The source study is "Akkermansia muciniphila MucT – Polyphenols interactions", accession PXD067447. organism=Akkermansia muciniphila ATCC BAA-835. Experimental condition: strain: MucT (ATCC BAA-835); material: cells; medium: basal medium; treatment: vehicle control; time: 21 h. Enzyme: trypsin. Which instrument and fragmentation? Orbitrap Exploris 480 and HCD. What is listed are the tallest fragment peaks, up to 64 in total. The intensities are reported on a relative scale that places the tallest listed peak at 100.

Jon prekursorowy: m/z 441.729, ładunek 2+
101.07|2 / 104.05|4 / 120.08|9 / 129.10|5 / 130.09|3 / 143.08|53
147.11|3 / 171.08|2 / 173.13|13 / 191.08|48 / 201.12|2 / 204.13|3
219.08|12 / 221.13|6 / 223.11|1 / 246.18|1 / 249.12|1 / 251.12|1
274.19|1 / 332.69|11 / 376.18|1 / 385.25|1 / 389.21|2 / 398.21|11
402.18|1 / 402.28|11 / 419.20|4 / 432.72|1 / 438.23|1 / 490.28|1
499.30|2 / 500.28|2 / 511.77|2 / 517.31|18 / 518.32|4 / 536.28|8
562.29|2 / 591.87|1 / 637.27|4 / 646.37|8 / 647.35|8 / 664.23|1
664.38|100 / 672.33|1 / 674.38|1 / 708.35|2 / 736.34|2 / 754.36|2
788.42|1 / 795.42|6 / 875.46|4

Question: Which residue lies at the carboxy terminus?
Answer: Lysine, written K.

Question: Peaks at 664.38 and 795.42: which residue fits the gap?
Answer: Measured gap 131.04 versus residue mass 131.04: a match to methionine (M).

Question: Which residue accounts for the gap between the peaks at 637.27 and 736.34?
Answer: They sit 99.07 apart, and that matches valine (V) (residue mass 99.07).

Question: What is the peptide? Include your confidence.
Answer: SMFDRVK - 99%

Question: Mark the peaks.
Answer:
147.11 → y1+
246.18 → y2+
402.28 → y3+
517.31 → y4+
664.38 → y5+
332.69 → y5++
795.42 → y6+
398.21 → y6++
219.08 → b2+
637.27 → b5+
736.34 → b6+
129.10 → y1-H2O+
130.09 → y1-NH3+
385.25 → y3-NH3+
499.30 → y4-H2O+
500.28 → y4-NH3+
646.37 → y5-H2O+
647.35 → y5-NH3+
191.08 → a2+
708.35 → a6+
432.72 → precursor-H2O++
419.20 → internal FDR
104.05 → imm. M
120.08 → imm. F
Further peaks fit a co-eluting peptide: TVTFSNGLKGDGK, 3+, precursor 441.90. Ions: b2+ 201.12, y2+ 204.13, y4+ 376.18, y7+ 674.38, y8+ 788.42, y9+ 875.46